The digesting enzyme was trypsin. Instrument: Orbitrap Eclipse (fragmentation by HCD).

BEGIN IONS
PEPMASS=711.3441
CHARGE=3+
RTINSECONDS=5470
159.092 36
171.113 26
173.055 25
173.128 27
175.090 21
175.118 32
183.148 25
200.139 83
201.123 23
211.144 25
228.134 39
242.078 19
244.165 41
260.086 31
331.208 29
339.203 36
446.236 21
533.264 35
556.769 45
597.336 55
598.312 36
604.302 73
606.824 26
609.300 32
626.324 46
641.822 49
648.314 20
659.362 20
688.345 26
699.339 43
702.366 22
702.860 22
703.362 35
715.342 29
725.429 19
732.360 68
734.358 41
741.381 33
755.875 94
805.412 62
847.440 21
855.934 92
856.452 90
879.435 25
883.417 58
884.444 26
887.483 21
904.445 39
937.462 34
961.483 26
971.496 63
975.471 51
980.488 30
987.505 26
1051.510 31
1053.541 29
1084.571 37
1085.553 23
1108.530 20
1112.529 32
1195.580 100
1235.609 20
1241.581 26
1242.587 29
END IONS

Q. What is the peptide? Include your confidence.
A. AVVDVHFDPATTFQASDVGR
ID confidence: 90%
Close rivals: none

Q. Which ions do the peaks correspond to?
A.
| m/z | ion |
|---|---|
| 755.875 | b14-H2O^2 |
| 604.302 | y6 |
| 732.360 | y7 |
| 883.417 | b8 |
| 533.264 | y5 |
| 175.118 | y1 |
| 1051.510 | b10 |
| 980.488 | b9 |
| 331.208 | y3 |
| 715.342 | y7-NH3 |
| 171.113 | b2 |
| 879.435 | y8 |
| 446.236 | y4 |
| 1235.609 | b12-H2O |

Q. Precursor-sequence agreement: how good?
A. The deviation from the calculated m/z of 711.3518 is -10.8 ppm.